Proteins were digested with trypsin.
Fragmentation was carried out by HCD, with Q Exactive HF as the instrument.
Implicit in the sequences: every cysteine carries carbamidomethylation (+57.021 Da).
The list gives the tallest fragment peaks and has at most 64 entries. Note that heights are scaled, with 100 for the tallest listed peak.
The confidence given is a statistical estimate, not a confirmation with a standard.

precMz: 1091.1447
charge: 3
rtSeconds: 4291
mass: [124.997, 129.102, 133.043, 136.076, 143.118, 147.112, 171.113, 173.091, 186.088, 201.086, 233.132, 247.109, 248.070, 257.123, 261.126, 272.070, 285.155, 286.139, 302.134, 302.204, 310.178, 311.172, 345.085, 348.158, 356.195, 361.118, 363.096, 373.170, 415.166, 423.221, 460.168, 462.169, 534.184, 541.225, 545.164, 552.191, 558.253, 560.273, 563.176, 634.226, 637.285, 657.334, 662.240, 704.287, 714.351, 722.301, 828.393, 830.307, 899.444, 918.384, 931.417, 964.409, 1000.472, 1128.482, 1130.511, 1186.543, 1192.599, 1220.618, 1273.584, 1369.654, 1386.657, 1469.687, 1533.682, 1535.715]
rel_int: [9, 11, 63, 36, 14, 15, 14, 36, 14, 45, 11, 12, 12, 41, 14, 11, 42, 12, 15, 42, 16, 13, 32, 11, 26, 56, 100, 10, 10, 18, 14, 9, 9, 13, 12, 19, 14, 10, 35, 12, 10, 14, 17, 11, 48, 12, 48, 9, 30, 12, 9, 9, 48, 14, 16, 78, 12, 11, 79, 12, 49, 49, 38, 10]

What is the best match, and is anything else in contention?
* AECSDVANAVYDGTDAVM[Oxidation]LSGETANGPHFEK (confident)

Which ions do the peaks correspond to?
129.102 → y(1)-H2O
133.043 → imm. C(cam)
136.076 → imm. Y
143.118 → int VA-CO
147.112 → y(1)
171.113 → int VA
173.091 → a(2)
186.088 → int AN
201.086 → b(2)
233.132 → int M[Oxidation]L-CO
247.109 → int VM[Oxidation]
248.070 → int CS
257.123 → int ANA
261.126 → int M[Oxidation]L
285.155 → int VAN
286.139 → int DVA
302.134 → int SDV
345.085 → int CSD-H2O
348.158 → int M[Oxidation]LS
361.118 → b(3)
363.096 → int CSD
373.170 → int SDVA
423.221 → y(3)
545.164 → b(5)-H2O
560.273 → y(4)
563.176 → b(5)
637.285 → y(12) 2+
657.334 → y(5)
662.240 → b(6)
714.351 → y(6)
828.393 → y(7)
830.307 → b(8)-NH3
899.444 → y(8)
1000.472 → y(9)
1186.543 → y(11)
1273.584 → y(12)
1369.654 → y(13)-NH3
1386.657 → y(13)
1469.687 → y(14)-CH4SO
1533.682 → y(14)

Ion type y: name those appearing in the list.
y1, y3, y4, y5, y6, y7, y8, y9, y11, y12, y13 and y14.

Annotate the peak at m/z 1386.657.
m/z 1386.657 is assigned as y(13), that is, the last 13 residues (LSGETANGPHFEK), charge 1+.

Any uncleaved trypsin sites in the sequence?
None were missed.